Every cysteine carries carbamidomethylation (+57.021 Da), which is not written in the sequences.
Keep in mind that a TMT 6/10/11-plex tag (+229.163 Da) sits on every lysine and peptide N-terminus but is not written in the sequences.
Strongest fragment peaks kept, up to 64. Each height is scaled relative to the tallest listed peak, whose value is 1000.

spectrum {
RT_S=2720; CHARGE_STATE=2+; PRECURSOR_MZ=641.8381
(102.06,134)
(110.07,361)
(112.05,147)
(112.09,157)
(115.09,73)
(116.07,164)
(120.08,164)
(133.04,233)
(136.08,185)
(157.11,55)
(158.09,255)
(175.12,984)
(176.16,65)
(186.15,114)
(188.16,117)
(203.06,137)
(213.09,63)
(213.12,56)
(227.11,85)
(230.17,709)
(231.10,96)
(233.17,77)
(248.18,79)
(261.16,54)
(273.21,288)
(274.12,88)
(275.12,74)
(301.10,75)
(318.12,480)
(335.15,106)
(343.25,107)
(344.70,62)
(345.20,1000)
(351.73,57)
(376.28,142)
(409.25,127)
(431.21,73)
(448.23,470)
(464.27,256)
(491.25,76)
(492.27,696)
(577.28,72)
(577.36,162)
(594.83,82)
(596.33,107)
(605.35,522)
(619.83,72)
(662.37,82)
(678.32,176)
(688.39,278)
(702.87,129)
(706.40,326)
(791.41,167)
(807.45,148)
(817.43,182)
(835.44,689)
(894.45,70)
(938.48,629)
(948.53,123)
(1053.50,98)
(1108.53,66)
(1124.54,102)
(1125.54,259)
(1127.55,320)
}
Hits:
1. DFITEICR 99%
Formula: C53[13C]4H92N13[15N]O17S | Share of listed intensity explained: 71% | Cleavages seen: 7 of 7 | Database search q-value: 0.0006 | Protein: Polyribonucleotide nucleotidyltransferase 1, mitochondrial (Pnpt1, Q8K1R3) | Taxon: Mus musculus | Neutral mass: 1281.662 Da | Stretches of unproven order: none
Peaks accounted for:
b_1 345.20
y_1 175.12
cleaved tag 230.17
b_2 492.27
b_5 835.44
y_7 938.48
b_3 605.35
y_2-NH3 318.12
y_3 448.23
b_4 706.40
b_4-H2O 688.39
a_2 464.27
y_1-NH3 158.09
Imm-C(cam) 133.04
b_5-H2O 817.43
y_5 678.32
y_6 791.41
Imm-F 120.08
a_3 577.36
Imm-R-NH3 112.09
a_5 807.45
Imm-E 102.06
b_6 948.53
y_2 335.15
int(TE) 231.10
int(IC) 274.12
int(FI-CO) 233.17
int(FITE) 491.25
y_3-NH3 431.21
y_4 577.28
int(TE-H2O) 213.09
y_1-H2O 157.11
int(FI) 261.16

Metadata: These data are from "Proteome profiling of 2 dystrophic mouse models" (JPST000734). Source organism: Mus musculus. Conditions of this sample: strain: C57BL/6 background; material: tibialis anterior muscle; health: mixed: healthy and Duchenne muscular dystrophy models; time: 80 weeks of age; multiplexed genotypes: wild type, mdx, mdx52 (3 mice each); fraction: IEF fraction 32. The peptides come from proteins digested with trypsin. Mass spectrometer Q Exactive, fragmentation HCD.